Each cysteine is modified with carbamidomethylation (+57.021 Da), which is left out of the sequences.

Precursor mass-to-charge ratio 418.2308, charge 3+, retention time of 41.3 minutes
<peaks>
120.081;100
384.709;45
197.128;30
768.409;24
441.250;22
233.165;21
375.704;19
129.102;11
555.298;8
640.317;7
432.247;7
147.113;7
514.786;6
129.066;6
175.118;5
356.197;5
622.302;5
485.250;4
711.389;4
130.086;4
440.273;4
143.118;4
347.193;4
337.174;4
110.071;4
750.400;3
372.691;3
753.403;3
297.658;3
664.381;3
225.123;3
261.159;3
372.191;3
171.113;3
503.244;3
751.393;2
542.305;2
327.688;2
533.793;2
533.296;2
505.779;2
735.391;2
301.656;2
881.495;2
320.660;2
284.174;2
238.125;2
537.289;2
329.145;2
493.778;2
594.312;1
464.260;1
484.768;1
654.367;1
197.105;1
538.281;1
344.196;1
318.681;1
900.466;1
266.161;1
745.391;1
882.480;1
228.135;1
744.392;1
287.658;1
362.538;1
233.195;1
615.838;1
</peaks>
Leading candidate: (-17.03)-QLFLGGVDRHK
ID confidence: tentative, 50%
Competing matches: (-17.03)-QIFLGGVDRHK [tentative, 50%]
Leucine and isoleucine cannot be told apart here.
Assignments (best match): 147.11 y1, 284.17 y2, 440.27 y3, 555.30 y4, 654.37 y5, 327.69 y5++, 711.39 y6, 356.20 y6++, 768.41 y7, 384.71 y7++, 881.50 y8, 441.25 y8++, 514.79 y9++, 225.12 b2, 372.19 b3, 129.10 y1-H2O, 130.09 y1-NH3, 266.16 y2-H2O, 537.29 y4-H2O, 318.68 y5-H2O++, 347.19 y6-H2O++, 750.40 y7-H2O, 375.70 y7-H2O++, 432.25 y8-H2O++, 505.78 y9-H2O++, 197.13 a2, 344.20 a3, 143.12 internal LG-CO, 171.11 internal LG, 228.14 internal LGG, 233.17 internal LF-CO, 261.16 internal LF, 329.15 internal GGVD, 110.07 imm(H), 120.08 imm(F)

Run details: Species listed for the study: Homo sapiens and Mus musculus. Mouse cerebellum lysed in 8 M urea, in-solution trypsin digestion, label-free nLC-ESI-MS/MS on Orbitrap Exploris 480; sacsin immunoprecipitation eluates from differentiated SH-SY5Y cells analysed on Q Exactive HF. Experimental condition: strain: C57BL/6; material: cerebellum; genotype: Sacs knockout; extract: whole tissue lysate (8 M urea); method: Orbitrap Exploris 480. The sample was digested using trypsin. Spectra were acquired by HCD fragmentation.